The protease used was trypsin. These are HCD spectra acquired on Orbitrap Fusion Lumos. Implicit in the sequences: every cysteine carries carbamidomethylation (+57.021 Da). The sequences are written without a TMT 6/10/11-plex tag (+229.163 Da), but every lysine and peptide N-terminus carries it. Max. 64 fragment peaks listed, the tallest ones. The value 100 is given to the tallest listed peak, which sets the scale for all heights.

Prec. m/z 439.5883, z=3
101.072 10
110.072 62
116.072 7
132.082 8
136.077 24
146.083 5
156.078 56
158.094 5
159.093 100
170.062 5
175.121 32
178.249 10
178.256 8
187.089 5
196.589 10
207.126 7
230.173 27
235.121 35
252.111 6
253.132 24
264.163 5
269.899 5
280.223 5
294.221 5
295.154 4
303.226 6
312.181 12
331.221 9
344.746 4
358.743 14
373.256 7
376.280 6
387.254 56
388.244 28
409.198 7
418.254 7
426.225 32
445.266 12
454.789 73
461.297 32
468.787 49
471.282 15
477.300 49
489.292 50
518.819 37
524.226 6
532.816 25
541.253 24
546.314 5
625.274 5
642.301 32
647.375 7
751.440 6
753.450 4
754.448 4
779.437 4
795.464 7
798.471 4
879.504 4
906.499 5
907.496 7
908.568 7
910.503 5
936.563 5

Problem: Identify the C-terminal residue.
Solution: H = histidine.

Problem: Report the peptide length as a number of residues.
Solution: 7 residues in total.

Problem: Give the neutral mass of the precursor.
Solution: 1315.743 Da, calculated as (m/z − 1.00728) × 3.

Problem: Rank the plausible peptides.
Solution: KEGYQPH
Est. probability: 98%

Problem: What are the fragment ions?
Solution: imm. Q = 101.072, imm. H = 110.072, imm. Y = 136.077, y1 = 156.078, whole tag = 230.173, y2-18 = 235.121, y2 = 253.132, b1(2+) = 294.221, b2(2+) = 358.743, b3(2+) = 387.254, b4(2+) = 468.787, b5(2+) = 532.816, a4 = 908.568, b4 = 936.563

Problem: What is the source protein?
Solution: Stage 0 sporulation protein A homolog (Dhaf_2286, B8FSV6), residues 23 to 29.

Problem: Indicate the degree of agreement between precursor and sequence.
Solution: Calculated m/z: 439.5836; error: +10.6 ppm.

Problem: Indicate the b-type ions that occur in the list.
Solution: b1, b2, b3, b4 and b5.

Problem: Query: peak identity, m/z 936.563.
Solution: That's b4 at m/z 936.563, in other words the first 4 residues (KEGY), charge 1+.